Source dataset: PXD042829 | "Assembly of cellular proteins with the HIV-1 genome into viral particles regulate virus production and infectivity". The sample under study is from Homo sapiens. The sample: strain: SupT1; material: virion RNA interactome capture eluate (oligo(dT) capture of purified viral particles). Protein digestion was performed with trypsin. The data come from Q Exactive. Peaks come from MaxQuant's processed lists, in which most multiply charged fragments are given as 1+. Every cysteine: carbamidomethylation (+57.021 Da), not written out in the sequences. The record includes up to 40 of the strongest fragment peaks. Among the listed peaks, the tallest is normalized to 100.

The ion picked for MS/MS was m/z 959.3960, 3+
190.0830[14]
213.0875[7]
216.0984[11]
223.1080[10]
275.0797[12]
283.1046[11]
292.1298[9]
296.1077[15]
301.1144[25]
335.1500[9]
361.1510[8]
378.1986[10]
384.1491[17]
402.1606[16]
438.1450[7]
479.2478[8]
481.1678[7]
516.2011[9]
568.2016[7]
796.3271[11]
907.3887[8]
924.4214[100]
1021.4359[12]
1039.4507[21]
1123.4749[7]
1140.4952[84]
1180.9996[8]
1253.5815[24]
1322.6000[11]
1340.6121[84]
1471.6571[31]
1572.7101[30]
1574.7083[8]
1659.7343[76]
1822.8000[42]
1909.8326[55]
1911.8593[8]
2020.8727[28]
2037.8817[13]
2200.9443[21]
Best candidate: N[Deamidated]GQTNCYQSYSTMSITDCRETGSSK (prob. 0.90) / NGQ[Deamidated]TNCYQSYSTMSITDCRETGSSK (prob. 0.10)
The doubt is over which residue is modified.
Elemental formula: C113H178N34O48S3
Intensity explained: 88%
Backbone bonds with an ion: 17 of 24
Observed mass: 2875.166 Da
Stretches of unproven order: N1-Q3, C18-E20, G22-K25
Interpreted peaks, assuming the first:
216.0984 → int(TN)
275.0797 → int(NC)
283.1046 → b3-H2O
292.1298 → int(YQ)
301.1144 → b3
378.1986 → y4
384.1491 → b4-H2O
402.1606 → b4
438.1450 → int(NCY)
479.2478 → y5
516.2011 → b5
907.3887 → y8-NH3
924.4214 → y8
1021.4359 → y9-H2O
1039.4507 → y9
1123.4749 → y10-NH3
1140.4952 → y10
1180.9996 → y20 2+
1253.5815 → y11
1322.6000 → y12-H2O
1340.6121 → y12
1471.6571 → y13
1572.7101 → y14
1659.7343 → y15
1822.8000 → y16
1909.8326 → y17
2020.8727 → y18-NH3
2037.8817 → y18
2200.9443 → y19